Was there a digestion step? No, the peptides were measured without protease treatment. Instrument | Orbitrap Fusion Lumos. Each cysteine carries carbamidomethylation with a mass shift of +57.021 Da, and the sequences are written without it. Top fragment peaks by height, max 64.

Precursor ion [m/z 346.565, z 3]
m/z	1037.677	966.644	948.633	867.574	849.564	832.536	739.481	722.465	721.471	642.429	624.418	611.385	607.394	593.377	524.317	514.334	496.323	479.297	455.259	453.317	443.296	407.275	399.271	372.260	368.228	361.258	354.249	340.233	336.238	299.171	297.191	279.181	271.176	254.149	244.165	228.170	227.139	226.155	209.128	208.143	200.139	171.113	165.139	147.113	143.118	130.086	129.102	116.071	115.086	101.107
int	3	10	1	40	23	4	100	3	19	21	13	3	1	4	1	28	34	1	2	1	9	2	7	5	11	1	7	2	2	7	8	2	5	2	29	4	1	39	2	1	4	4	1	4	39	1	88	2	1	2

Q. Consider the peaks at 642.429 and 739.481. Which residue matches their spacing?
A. Observed difference: 97.052. Matching residue: proline (P). Residue mass: 97.053.

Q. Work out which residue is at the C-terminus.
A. Lysine, written K.

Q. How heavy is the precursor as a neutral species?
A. 1036.673 Da, where the mass equals 3 times (m/z − 1.00728).

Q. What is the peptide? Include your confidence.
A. AVKPKAAKPK
ID confidence: 0.99
Other possibilities: none found

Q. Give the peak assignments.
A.
147.113: y_1
244.165: y_2
372.260: y_3
443.296: y_4
514.334: y_5
642.429: y_6
739.481: y_7
867.574: y_8
966.644: y_9
171.113: b_2
129.102: y_1-H2O
130.086: y_1-NH3
226.155: y_2-H2O
227.139: y_2-NH3
354.249: y_3-H2O
143.118: a_2
1037.677: precursor
200.139: int KA
228.170: int VK
271.176: int KAA
297.191: int PKA
368.228: int PKAA
399.271: int KAAK
453.317: int VKPK
496.323: int PKAAK
593.377: int PKAAKP
101.107: imm. K